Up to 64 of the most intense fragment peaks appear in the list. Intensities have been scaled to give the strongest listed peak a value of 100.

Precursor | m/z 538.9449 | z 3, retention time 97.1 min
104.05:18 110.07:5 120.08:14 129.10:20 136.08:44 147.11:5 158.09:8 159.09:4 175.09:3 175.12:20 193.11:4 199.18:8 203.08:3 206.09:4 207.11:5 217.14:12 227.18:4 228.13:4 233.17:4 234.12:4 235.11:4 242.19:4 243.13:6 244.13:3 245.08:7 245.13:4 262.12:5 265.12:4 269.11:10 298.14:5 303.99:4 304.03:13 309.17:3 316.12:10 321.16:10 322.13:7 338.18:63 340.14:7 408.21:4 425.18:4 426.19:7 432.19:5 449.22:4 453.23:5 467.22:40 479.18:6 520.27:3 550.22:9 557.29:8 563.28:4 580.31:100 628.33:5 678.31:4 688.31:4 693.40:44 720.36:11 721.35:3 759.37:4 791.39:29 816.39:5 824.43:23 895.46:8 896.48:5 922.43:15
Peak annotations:
m/z 580.31: y4
m/z 338.18: y2
m/z 136.08: immonium Y
m/z 693.40: y5
m/z 467.22: y3
m/z 791.39: b7
m/z 824.43: y6
m/z 175.12: y1
m/z 104.05: immonium M
m/z 922.43: b8
m/z 217.14: int. MI-28
m/z 720.36: b6
m/z 316.12: int. DEA
m/z 321.16: y2-17
m/z 158.09: y1-17
m/z 557.29: b5
m/z 199.18: int. IL-28
m/z 895.46: y7
m/z 245.08: int. DE
m/z 479.18: int. DEAY
m/z 243.13: int. LE
m/z 207.11: int. AY-28
m/z 245.13: int. MI
m/z 242.19: b2
m/z 235.11: int. AY
m/z 563.28: y4-17
m/z 449.22: y3-18
m/z 227.18: int. IL
m/z 175.09: int. AM-28
m/z 203.08: int. AM
m/z 244.13: int. KD
Hits: {"LKDEAYAMILEYR": "near certain"}
Mods: none | Molecular formula: C73H115N17O22S | Calculated mass: 1613.8123 Da | Precursor mass error: +0.3 ppm | Bond coverage: 9 of 12 | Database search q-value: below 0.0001 | Protein match: DUF465 domain-containing protein (HCBAA847_2110, A0AAI8QHS5) | Position in protein: 58-70 | Neutral mass: 1613.813 Da | Order taken from the database: L1-K2, D3-A5

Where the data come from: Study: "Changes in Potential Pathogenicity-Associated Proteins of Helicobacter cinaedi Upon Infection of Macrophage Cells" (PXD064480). The sample comes from Helicobacter cinaedi CCUG 18818 = ATCC BAA-847. The proteins had been digested by trypsin. Tandem mass spectra were obtained on Q Exactive HF.